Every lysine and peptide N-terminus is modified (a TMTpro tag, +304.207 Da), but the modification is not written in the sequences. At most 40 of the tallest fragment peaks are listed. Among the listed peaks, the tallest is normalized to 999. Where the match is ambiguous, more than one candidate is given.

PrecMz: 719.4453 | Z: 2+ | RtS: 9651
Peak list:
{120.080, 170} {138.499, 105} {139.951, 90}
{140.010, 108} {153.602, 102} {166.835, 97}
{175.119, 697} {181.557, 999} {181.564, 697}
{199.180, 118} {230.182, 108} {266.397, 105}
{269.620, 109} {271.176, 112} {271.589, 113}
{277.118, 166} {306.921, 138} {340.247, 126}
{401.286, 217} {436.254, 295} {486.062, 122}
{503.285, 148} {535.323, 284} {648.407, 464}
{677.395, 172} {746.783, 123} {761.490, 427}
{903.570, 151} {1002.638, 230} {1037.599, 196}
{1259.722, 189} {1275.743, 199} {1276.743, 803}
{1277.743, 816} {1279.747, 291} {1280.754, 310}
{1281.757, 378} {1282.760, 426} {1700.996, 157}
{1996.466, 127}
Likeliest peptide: MVLLFEILR
Posterior probability: 99%
PTMs: only the fixed ones; Precursor error: +0.7 ppm; Intensity explained: 33%; Neutral mass: 1436.876 Da; Order taken from the database: F5-E6
Labelled peaks: 120.080 = F immonium; 175.119 = y1; 271.176 = y2-NH3; 401.286 = y3; 436.254 = b1; 503.285 = int LLFE; 535.323 = b2; 648.407 = b3; 677.395 = y5; 761.490 = b4; 903.570 = y7; 1002.638 = y8; 1037.599 = b6

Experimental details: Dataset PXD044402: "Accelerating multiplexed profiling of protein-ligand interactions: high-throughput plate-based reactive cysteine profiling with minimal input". The origin of the sample is Homo sapiens. The study develops a plate-based, low-input, 18-plex TMT reactive cysteine profiling platform and uses it to screen electrophile libraries and covalent drugs for cysteine engagement in native human cell proteomes. Compound-treated lysates are labelled with a desthiobiotin iodoacetamide probe, multiplexed with TMT, enriched on streptavidin and analysed by LC-MS/MS. Experimental condition: strain: HEK293T; material: cell lysate; extract: DBIA-labelled cysteine peptides, streptavidin enrichment. Peptides were generated by digestion with trypsin. Setup: Orbitrap Eclipse, HCD.